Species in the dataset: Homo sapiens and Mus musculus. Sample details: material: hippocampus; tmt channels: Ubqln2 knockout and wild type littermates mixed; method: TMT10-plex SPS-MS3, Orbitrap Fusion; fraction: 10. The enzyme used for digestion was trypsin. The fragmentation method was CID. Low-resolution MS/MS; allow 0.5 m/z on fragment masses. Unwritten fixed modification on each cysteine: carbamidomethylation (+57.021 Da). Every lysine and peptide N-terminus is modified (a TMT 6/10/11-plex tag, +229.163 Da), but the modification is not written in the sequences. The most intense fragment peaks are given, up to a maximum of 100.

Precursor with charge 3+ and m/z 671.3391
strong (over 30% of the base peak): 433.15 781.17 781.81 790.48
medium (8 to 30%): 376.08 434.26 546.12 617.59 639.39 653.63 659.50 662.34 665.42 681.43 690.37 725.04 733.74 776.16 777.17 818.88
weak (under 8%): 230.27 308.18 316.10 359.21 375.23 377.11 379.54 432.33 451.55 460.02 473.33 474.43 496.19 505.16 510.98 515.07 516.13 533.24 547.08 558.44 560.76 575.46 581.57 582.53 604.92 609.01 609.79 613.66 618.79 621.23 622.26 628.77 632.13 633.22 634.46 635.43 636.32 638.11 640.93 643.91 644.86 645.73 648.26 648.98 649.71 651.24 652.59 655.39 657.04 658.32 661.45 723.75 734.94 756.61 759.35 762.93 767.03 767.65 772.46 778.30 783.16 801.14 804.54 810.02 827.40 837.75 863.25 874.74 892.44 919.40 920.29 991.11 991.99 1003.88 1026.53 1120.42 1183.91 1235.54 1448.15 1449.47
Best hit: VDCTASGAEN[Deamidated]SGSLGK
Confidence: 0.98
PTMs: deamidation on N10
Elemental formula: C76[13C]8H140N20[15N]2O32S
Monoisotopic mass: 2010.9934 Da
Precursor error: +1.0 ppm
Cleavages seen: 8 of 15
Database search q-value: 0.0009
Protein: G protein-regulated inducer of neurite outgrowth 1 (Gprin1, Q3UNH4)
Residues: 154-169
Protein's organism: Mus musculus
Observed mass: 2010.995 Da
Stretches of unproven order: V1-A5, G7-A8, N10-G12
Assigned peaks: 376.08 y1 +K; 433.15 y2 +G; 546.12 y3 +L; 633.22 y4 +S; 892.44 y7 +N[Deamidated]SG; 776.16 b5; 863.25 b6 +S; 496.19 b8^2 +GA; 1120.42 b9 +E; 560.76 b9^2; 733.74 b13^2; 790.48 b14^2 +L; 818.88 b15^2 +G; 759.35 y6-H2O; 681.43 b12-H2O^2; 781.17 b14-H2O^2; 690.37 b12^2 or y5; 725.04 b13-H2O^2 or b13-NH3^2; 665.42 precursor-H2O^3; 377.11 y1 M+1; 434.26 y2 M+1; 547.08 y3 M+1